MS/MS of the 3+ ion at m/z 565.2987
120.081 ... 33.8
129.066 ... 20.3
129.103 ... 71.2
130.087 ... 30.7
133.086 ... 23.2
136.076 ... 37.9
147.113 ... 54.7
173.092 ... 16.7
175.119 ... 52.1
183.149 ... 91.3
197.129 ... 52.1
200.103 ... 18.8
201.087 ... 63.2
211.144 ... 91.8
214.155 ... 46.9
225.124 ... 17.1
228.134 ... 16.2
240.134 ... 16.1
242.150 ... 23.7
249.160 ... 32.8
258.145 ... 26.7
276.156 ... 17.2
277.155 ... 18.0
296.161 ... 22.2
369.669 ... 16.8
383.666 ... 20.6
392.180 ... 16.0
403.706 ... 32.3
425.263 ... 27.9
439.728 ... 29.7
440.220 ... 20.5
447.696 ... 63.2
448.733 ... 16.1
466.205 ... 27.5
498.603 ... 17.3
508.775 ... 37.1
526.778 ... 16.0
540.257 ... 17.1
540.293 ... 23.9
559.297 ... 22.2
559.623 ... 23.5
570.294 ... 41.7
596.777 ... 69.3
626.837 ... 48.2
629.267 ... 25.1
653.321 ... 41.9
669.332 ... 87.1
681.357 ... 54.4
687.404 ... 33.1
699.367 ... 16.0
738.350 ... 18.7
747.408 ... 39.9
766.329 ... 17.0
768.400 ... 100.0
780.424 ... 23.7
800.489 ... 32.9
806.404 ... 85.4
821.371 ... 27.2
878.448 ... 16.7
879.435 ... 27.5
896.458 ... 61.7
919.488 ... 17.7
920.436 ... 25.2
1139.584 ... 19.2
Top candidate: QLAELSGVQVEDLHR, confident
Modifications: none
Formula: C72H120N22O25
Calculated mass: 1692.8795 Da
Error: -3.1 ppm
Explained intensity: 39%
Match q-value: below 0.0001
Source protein: Isoleucine--tRNA ligase, cytoplasmic (IleRS, Q8MSW0)
Protein positions: 495-509
Precursor neutral mass: 1692.874 Da
Stretches of unproven order: Q1-L2, A3-E4, L13-H14
Matched peaks: 175.119: y1 | 214.155: a2 | 225.124: b2-NH3 | 240.134: internal LSG-H2O | 242.150: b2 | 258.145: internal LSG | 296.161: b3-NH3 | 425.263: y3 | 439.728: y7-H2O++ | 440.220: y7-NH3++ | 448.733: y7++ | 526.778: y9++ | 540.293: y4 | 559.297: p-H2O+++ | 559.623: p-NH3+++ | 570.294: y10++ | 626.837: y11++ | 669.332: y5 | 681.357: b7-H2O | 699.367: b7 | 768.400: y6 | 780.424: b8-H2O | 878.448: y7-H2O | 879.435: y7-NH3 | 896.458: y7 | 1139.584: y10

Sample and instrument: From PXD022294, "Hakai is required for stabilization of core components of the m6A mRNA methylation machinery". The analysed material came from Drosophila melanogaster. Conditions of this sample: strain: S2R+; material: cells; genotype: control knockdown (lacZ dsRNA). Proteins were cut into peptides with trypsin. Instrument: Q Exactive Plus; fragmentation: HCD.